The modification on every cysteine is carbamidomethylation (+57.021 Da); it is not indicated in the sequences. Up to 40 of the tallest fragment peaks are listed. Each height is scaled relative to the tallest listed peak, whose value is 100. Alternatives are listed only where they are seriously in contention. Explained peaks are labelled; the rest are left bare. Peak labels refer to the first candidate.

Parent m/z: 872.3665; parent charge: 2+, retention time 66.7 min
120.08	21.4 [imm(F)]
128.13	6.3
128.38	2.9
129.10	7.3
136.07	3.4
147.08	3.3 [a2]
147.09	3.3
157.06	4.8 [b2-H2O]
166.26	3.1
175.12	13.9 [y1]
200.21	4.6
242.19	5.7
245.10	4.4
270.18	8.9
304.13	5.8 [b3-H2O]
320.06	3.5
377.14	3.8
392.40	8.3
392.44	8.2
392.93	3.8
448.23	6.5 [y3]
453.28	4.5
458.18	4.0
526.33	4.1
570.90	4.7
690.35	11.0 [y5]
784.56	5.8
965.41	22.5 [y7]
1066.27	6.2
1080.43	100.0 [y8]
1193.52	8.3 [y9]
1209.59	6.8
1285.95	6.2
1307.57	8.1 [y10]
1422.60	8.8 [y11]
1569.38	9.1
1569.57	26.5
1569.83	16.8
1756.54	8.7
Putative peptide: SSFDNIDCDLESWR 99%
Mass error: -1.2 ppm
Share of listed intensity explained: 54%
Bond coverage: 8 of 13
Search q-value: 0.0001
Source protein: F-actin-capping protein subunit alpha (G4LVU9)
Location: 112-125
Species: Schistosoma mansoni
Measured neutral mass: 1742.718 Da

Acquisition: Origin (species): Schistosoma mansoni. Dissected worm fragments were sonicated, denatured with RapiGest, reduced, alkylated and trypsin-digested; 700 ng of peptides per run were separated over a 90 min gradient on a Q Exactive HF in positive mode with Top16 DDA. Conditions of this sample: material: esophageal fragment of adult worm; time: adult, 45 days after mouse infection. The proteins underwent trypsin digestion. Instrument = Q Exactive HF.